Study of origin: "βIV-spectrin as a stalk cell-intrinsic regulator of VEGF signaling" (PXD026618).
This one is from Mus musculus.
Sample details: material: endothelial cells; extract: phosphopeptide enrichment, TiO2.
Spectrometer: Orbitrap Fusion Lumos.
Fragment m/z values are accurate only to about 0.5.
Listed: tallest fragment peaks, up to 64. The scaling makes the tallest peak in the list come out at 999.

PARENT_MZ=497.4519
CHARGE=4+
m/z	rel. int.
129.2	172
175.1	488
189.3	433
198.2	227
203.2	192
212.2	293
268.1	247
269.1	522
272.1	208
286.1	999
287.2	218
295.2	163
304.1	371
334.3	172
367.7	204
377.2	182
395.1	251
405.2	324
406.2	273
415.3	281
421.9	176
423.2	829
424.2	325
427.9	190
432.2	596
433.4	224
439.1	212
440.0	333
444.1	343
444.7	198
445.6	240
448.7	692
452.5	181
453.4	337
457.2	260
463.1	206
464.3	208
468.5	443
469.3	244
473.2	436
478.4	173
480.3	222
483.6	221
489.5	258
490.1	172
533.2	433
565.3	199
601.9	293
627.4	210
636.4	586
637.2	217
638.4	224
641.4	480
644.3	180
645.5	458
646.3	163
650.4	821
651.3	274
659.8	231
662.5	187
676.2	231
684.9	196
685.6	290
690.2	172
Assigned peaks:
m/z 286.1: b2
m/z 423.2: b3
m/z 432.2: y3
m/z 269.1: b2-NH3
m/z 175.1: y1
m/z 473.2: precursor-H3PO4⁴⁺
m/z 533.2: y4
m/z 304.1: y2
m/z 424.2: b3 isotope
m/z 405.2: b3-H2O
m/z 601.9: y9-H3PO4²⁺
m/z 212.2: b3²⁺
m/z 268.1: b2-H2O
m/z 662.5: y5
m/z 644.3: y5-H2O
m/z 295.2: b5-H3PO4²⁺
Candidates, best first:
#1 ERHPS[+79.9663]WRS[+79.9663]EETQER	95%
PTMs: phosphorylation on S5 and phosphorylation on S8
Molecular formula: C75H117N27O33P2
Bonds covered: 7 of 13